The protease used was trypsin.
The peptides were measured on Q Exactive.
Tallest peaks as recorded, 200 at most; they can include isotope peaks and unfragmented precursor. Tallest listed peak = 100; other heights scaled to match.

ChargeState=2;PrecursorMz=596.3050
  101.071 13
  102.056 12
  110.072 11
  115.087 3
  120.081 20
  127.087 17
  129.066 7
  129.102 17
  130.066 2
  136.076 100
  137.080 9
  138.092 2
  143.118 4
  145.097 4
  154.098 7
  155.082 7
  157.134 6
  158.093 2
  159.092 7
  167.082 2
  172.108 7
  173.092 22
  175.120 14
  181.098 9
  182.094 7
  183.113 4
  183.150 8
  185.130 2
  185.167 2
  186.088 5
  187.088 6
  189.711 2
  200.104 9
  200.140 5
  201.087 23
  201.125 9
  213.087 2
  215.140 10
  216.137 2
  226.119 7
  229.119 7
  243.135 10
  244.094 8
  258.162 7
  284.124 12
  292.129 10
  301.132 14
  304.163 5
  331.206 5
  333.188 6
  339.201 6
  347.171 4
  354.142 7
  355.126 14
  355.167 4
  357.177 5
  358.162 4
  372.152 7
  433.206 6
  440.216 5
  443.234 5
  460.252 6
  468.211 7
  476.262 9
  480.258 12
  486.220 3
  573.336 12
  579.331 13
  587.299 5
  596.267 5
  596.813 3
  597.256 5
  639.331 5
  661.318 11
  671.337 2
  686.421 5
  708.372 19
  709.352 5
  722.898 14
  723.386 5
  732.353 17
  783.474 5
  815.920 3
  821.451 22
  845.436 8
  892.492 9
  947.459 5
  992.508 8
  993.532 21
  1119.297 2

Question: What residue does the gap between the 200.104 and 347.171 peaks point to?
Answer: Observed difference: 147.067. Matching residue: phenylalanine (F). Residue mass: 147.068.

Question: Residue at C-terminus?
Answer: Arginine, R.

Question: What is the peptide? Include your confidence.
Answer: QAFLALDEER [99%]

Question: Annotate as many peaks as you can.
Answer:
101.071  a(1)
102.056  E immonium
120.081  F immonium
158.093  y(1)-NH3
172.108  a(2)
175.120  y(1)
182.094  b(2)-H2O
200.104  b(2)
304.163  y(2)
347.171  b(3)
358.162  y(6)-NH3++
433.206  y(3)
443.234  b(4)-NH3
460.252  b(4)
587.299  prec-H2O++
661.318  y(5)
732.353  y(6)
845.436  y(7)
992.508  y(8)

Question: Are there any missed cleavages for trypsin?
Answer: Zero.

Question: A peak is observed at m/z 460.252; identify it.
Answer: Peak at m/z 460.252, assigned b(4): the first 4 residues (QAFL), charge 1+.

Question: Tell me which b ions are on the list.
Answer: b2, b3 and b4.

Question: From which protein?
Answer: Glutamyl-tRNA(Gln) amidotransferase subunit A (gatA, O06491), residues 41 to 50.